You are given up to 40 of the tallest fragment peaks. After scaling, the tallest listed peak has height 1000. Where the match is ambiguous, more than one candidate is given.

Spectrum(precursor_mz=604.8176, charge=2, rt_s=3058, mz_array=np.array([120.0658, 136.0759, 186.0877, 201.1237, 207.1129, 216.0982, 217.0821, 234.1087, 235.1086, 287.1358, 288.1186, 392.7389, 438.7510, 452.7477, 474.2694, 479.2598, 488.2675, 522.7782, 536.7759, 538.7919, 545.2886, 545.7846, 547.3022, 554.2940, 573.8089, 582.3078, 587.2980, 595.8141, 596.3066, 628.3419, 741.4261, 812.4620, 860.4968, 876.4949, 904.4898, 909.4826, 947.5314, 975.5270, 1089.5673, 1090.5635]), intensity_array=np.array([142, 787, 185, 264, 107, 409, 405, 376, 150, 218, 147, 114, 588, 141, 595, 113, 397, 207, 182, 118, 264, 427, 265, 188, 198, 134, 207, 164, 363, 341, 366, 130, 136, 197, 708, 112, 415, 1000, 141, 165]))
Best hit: DIRKDLYANT (confidence 99%)
Mods: none | Formula: C52H85N15O18 | Precursor mass error: +0.8 ppm | Explained intensity: 74% | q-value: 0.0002
Fragment matches: y1 = 120.0658; y2 = 234.1087; y9 2+ = 547.3022; b5 = 628.3419; b6 = 741.4261; b7 = 904.4898; b7 2+ = 452.7477; b8 = 975.5270; b8 2+ = 488.2675; b9 = 1089.5673; b9 2+ = 545.2886; y2-H2O = 216.0982; y2-NH3 = 217.0821; y3-H2O = 287.1358; y3-NH3 = 288.1186; y9-NH3 2+ = 538.7919; b8-H2O 2+ = 479.2598; b9-NH3 2+ = 536.7759; a2 = 201.1237; a7 = 876.4949; a8 = 947.5314; p-H2O 2+ = 595.8141; p-NH3 2+ = 596.3066; internal AN = 186.0877; internal YA-CO = 207.1129; internal YA = 235.1086; imm. Y = 136.0759; b9 isotope = 1090.5635

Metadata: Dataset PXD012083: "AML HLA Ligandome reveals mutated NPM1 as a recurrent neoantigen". Taxonomy: Homo sapiens. Experimental condition: clinical group: acute myeloid leukemia; extract: HLA-bound peptides (immunoprecipitation). The workflow contained no protease digestion step. Fragmentation technique: HCD.